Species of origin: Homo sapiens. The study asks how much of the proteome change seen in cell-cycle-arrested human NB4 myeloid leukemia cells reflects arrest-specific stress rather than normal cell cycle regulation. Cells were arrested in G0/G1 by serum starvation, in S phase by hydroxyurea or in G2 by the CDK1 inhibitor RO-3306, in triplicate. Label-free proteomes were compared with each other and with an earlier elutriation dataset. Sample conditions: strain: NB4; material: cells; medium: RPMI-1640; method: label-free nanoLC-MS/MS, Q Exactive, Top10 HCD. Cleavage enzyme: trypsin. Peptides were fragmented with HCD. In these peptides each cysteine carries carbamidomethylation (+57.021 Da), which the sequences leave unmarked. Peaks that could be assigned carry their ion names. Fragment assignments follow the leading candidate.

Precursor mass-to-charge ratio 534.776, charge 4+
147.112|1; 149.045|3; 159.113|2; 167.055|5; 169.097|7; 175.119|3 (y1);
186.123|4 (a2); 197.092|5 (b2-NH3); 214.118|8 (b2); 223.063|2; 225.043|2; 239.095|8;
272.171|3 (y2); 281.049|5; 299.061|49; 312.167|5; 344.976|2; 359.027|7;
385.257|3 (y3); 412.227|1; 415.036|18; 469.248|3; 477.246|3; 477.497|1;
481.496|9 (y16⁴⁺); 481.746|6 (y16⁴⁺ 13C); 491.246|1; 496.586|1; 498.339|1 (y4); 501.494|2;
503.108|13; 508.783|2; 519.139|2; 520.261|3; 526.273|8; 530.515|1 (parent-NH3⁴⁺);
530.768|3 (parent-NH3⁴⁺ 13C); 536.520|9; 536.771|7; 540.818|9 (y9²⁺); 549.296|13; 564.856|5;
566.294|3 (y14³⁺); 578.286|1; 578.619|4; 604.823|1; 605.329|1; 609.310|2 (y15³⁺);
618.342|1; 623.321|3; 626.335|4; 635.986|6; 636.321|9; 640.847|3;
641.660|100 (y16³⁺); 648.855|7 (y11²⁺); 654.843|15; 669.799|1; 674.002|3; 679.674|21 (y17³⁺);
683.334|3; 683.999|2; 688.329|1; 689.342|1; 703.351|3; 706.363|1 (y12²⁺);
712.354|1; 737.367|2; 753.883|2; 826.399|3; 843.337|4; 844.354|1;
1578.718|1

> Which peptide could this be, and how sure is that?
VNPEREDSETRTHSIIPR
Match probability: 0.99